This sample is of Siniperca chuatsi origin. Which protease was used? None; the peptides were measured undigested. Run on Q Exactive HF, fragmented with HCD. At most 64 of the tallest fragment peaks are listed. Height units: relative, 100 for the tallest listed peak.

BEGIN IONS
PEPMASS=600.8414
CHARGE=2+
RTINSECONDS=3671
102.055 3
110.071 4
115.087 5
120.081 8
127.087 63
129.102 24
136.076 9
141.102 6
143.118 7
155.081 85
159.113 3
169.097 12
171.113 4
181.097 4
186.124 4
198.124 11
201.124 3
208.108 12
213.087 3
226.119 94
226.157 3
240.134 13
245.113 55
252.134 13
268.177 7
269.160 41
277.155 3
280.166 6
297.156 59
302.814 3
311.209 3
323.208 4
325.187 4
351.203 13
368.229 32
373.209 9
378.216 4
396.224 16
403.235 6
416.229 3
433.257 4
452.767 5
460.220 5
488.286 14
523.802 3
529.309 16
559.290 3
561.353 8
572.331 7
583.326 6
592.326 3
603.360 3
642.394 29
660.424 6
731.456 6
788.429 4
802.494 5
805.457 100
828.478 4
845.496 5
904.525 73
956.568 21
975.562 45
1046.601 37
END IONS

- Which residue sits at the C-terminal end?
  Glutamate [E].

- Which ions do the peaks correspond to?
  102.06 -> immonium E | 127.09 -> a2+ | 136.08 -> immonium Y | 141.10 -> int PA-CO | 143.12 -> int AV-CO | 155.08 -> b2+ | 169.10 -> int PA | 171.11 -> int AV | 198.12 -> a3+ | 208.11 -> b3-H2O+ | 226.12 -> b3+ | 226.16 -> int KP | 240.13 -> int PAA | 245.11 -> y2+ | 269.16 -> a4+ | 277.16 -> int YL | 297.16 -> b4+ | 368.23 -> a5+ | 373.21 -> y3+ | 378.22 -> b5-H2O+ | 396.22 -> b5+ | 403.24 -> y6++ | 433.26 -> int YLR | 452.77 -> y7++ | 488.29 -> y8++ | 523.80 -> y9++ | 529.31 -> y4+ | 559.29 -> b6+ | 561.35 -> int YLRK | 572.33 -> y10++ | 592.33 -> precursor-NH3++ | 642.39 -> y5+ | 788.43 -> y6-NH3+ | 805.46 -> y6+ | 828.48 -> b8+ | 904.53 -> y7+ | 956.57 -> b9+ | 975.56 -> y8+ | 1046.60 -> y9+

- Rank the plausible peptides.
  - GPAAVYLRKPE (prob. 0.99)

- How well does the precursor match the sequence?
  Theoretical m/z = 600.8404, thus error = +1.7 ppm.

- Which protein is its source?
  Fast skeletal muscle myosin heavy chain isoform 2 (G0YU49), residues 11 to 21; it is shared, with other genes numbering 4.